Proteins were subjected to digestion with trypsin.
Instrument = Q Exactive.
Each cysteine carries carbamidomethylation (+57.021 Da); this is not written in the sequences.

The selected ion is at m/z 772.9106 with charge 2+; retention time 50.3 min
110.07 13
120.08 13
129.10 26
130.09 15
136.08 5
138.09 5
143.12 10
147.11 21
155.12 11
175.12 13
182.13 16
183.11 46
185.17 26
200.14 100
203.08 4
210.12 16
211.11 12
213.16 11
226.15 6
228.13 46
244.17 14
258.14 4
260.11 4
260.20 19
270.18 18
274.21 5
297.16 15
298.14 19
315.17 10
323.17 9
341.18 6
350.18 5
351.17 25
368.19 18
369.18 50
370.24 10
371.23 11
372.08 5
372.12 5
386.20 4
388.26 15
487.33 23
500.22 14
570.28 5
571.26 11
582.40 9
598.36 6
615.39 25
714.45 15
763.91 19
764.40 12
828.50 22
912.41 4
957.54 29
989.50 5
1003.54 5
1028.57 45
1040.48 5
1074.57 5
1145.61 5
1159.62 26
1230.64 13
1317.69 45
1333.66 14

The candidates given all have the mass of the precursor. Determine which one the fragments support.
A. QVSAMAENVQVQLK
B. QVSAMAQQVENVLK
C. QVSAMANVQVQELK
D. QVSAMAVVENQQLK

Result: A, QVSAMAENVQVQLK. Tally of matched b and y ions: 14 for A, 10 for B, 10 for C and 11 for D.

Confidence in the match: very strong, 99%
Interpreted peaks:
* 129.10 = y1-H2O
* 130.09 = y1-NH3
* 147.11 = y1
* 200.14 = a2
* 203.08 = internal-AM
* 210.12 = b2-H2O
* 211.11 = b2-NH3
* 228.13 = b2
* 258.14 = internal-VSA
* 260.20 = y2
* 297.16 = b3-H2O
* 298.14 = b3-NH3
* 315.17 = b3
* 368.19 = b4-H2O
* 369.18 = b4-NH3
* 370.24 = y3-H2O
* 371.23 = y3-NH3
* 386.20 = b4
* 388.26 = y3
* 487.33 = y4
* 500.22 = b5-NH3
* 571.26 = b6-NH3
* 598.36 = y5-NH3
* 615.39 = y5
* 714.45 = y6
* 763.91 = precursor-H2O^2+
* 764.40 = precursor-NH3^2+
* 828.50 = y7
* 957.54 = y8
* 1028.57 = y9
* 1040.48 = b10-H2O
* 1159.62 = y10
* 1317.69 = y12